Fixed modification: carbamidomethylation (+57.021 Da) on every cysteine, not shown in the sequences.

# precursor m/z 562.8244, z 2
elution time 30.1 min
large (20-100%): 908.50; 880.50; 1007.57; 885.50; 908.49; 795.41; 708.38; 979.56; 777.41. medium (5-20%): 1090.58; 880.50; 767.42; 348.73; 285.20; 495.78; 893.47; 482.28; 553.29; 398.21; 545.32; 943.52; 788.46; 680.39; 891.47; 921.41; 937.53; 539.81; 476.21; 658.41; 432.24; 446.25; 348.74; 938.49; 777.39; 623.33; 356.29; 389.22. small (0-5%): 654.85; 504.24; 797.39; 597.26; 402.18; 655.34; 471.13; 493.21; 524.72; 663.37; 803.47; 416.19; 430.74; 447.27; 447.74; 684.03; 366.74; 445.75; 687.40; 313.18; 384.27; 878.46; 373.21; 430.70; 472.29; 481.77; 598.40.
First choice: KRPYYSIVV
Match probability: 95%
PTMs: none
Mass error: -4.2 ppm
Backbone bonds with an ion: 6 of 8
Neutral mass: 1123.634 Da
Marked peaks: b2 (285.20), b6++ (398.21), b7-H2O++ (445.75), b8-NH3++ (495.78), b4 (545.32), a5 (680.39), b5 (708.38), a6 (767.42), b6-H2O (777.41), b6 (795.41), a7 (880.50), b7-NH3 (891.47), b7 (908.50), a8 (979.56), b8 (1007.57)

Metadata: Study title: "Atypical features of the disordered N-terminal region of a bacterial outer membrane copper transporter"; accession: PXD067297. Sample species: Caulobacter vibrioides NA1000. Peptides were generated by digestion with trypsin. Source instrument: timsTOF Pro.